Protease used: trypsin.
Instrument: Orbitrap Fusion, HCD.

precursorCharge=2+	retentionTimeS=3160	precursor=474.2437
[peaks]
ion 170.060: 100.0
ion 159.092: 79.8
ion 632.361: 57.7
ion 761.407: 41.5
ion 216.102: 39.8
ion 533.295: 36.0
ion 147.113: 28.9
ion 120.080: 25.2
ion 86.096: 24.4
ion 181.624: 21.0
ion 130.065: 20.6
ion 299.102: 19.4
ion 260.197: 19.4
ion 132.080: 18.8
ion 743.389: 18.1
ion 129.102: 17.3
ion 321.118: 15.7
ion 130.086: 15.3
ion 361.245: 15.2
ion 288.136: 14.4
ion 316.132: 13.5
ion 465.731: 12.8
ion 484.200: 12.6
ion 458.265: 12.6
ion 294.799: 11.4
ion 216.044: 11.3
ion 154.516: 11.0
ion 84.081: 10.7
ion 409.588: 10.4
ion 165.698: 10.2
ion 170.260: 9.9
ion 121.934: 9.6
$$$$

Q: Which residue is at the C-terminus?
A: K (lysine).

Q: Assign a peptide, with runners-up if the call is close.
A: WEVGDTIK
Confidence: 0.99

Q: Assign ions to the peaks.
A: K-NH3 immonium at 84.08; L/I immonium at 86.10; y1-H2O+ at 129.10; y1-NH3+ at 130.09; y1+ at 147.11; W immonium at 159.09; y2+ at 260.20; a2+ at 288.14; b2+ at 316.13; y3+ at 361.25; y4-H2O+ at 458.27; precursor-NH3++ at 465.73; y5+ at 533.30; y6+ at 632.36; y7-H2O+ at 743.39; y7+ at 761.41

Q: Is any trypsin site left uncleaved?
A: It has none.

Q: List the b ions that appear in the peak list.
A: b2.

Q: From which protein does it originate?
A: Large ribosomal subunit protein mL101 (rPPR4) (At1g60770, O22714), residues 56 to 63 (not unique: other genes encoding it, 4).